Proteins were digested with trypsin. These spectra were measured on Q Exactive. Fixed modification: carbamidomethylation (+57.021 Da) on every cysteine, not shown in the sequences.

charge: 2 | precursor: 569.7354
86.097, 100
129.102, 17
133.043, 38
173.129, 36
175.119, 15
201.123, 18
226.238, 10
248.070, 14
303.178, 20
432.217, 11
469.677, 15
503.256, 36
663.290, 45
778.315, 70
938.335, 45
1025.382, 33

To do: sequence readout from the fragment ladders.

The precursor has m/z 569.7354 and charge 2+, which gives a neutral mass of 1137.456 Da.

From a start of water plus a proton (19.018), the y ions read from the C-terminal end:
y1 175.119: +156.101 = R
y2 303.178: +128.059 = Q
y3 432.217: +129.039 = E
y4 503.256: +71.039 = A
y5 663.290: +160.034 = C(+57.02)
y6 778.315: +115.025 = D
y7 938.335: +160.020 = C(+57.02)
y8 1025.382: +87.047 = S
Delta mass, final y ion to intact peptide (MH+): 113.08 = L/I

The assignment is LSCDCAEQR, and calculation gives its mass as 1137.454 Da. The mass differences alone cannot distinguish L from I.

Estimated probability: 99%
Assigned peaks:
- immonium L/I, 86.097
- immonium C(cam), 133.043
- a_2, 173.129
- y_1, 175.119
- b_2, 201.123
- int(SC), 248.070
- y_2, 303.178
- y_3, 432.217
- y_7^2+, 469.677
- y_4, 503.256
- y_5, 663.290
- y_6, 778.315
- y_7, 938.335
- y_8, 1025.382